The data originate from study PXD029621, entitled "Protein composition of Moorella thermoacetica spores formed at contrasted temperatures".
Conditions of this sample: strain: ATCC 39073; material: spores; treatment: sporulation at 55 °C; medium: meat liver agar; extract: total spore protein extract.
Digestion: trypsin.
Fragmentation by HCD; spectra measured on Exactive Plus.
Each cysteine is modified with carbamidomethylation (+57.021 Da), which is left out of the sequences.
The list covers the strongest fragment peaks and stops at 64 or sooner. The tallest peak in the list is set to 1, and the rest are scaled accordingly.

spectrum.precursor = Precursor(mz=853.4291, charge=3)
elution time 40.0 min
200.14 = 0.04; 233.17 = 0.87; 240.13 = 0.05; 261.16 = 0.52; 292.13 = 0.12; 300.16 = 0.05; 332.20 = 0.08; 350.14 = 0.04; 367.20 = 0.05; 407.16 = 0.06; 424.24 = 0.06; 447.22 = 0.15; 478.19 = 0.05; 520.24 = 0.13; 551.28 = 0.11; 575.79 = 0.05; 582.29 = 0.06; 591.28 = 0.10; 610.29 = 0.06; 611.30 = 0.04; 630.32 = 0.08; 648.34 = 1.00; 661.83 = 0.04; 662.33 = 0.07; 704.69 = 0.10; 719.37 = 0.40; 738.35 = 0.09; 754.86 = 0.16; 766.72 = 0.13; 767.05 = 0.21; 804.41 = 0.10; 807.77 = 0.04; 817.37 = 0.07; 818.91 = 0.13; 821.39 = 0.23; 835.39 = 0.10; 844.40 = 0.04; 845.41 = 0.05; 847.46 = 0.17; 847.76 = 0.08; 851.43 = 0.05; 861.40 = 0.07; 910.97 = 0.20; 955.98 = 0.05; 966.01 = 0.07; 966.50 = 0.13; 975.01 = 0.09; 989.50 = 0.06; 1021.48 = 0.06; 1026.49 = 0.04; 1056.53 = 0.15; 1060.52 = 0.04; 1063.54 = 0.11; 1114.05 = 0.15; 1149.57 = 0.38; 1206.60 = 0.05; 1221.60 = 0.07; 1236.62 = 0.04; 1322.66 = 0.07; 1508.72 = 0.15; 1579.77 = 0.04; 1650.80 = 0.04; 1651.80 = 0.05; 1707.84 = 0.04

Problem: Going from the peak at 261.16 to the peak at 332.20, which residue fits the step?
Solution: Difference 71.04, in line with alanine (A) (residue mass 71.04).

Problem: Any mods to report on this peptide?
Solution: No, none.

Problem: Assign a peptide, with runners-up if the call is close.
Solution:
1) FLADYQLAKGETASSEKAPPSGYK, 0.99

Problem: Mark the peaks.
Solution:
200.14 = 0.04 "int(AK)"; 233.17 = 0.87 "a(2)"; 240.13 = 0.05 "?"; 261.16 = 0.52 "b(2)"; 292.13 = 0.12 "int(YQ)"; 300.16 = 0.05 "int(LAD)"; 332.20 = 0.08 "b(3)"; 350.14 = 0.04 "int(ADY)"; 367.20 = 0.05 "y(3)"; 407.16 = 0.06 "int(DYQ)"; 424.24 = 0.06 "y(8)(2+)"; 447.22 = 0.15 "b(4)"; 478.19 = 0.05 "int(ADYQ)"; 520.24 = 0.13 "int(DYQL)"; 551.28 = 0.11 "y(5)"; 575.79 = 0.05 "y(11)(2+)"; 582.29 = 0.06 "a(5)"; 591.28 = 0.10 "?"; 610.29 = 0.06 "b(5)"; 611.30 = 0.04 "?"; 630.32 = 0.08 "y(6)-H2O"; 648.34 = 1.00 "y(6)"; 661.83 = 0.04 "y(13)(2+)"; 662.33 = 0.07 "?"; 704.69 = 0.10 "?"; 719.37 = 0.40 "y(7)"; 738.35 = 0.09 "b(6)"; 754.86 = 0.16 "y(15)(2+)"; 766.72 = 0.13 "y(22)(3+)"; 767.05 = 0.21 "y(22)(3+)+i"; 804.41 = 0.10 "y(23)(3+)"; 807.77 = 0.04 "?"; 817.37 = 0.07 "?"; 818.91 = 0.13 "y(16)(2+)"; 821.39 = 0.23 "?"; 835.39 = 0.10 "?"; 844.40 = 0.04 "?"; 845.41 = 0.05 "?"; 847.46 = 0.17 "y(8)"; 847.76 = 0.08 "prec-NH3(3+)"; 851.43 = 0.05 "b(7)"; 861.40 = 0.07 "?"; 910.97 = 0.20 "y(18)(2+)"; 955.98 = 0.05 "b(18)(2+)"; 966.01 = 0.07 "y(19)-H2O(2+)"; 966.50 = 0.13 "y(19)-NH3(2+)"; 975.01 = 0.09 "y(19)(2+)"; 989.50 = 0.06 "?"; 1021.48 = 0.06 "?"; 1026.49 = 0.04 "?"; 1056.53 = 0.15 "y(20)(2+)"; 1060.52 = 0.04 "?"; 1063.54 = 0.11 "y(10)"; 1114.05 = 0.15 "y(21)(2+)"; 1149.57 = 0.38 "y(22)(2+)"; 1206.60 = 0.05 "b(23)(2+)"; 1221.60 = 0.07 "y(12)"; 1236.62 = 0.04 "b(11)"; 1322.66 = 0.07 "y(13)"; 1508.72 = 0.15 "y(15)"; 1579.77 = 0.04 "?"; 1650.80 = 0.04 "?"; 1651.80 = 0.05 "?"; 1707.84 = 0.04 "y(17)"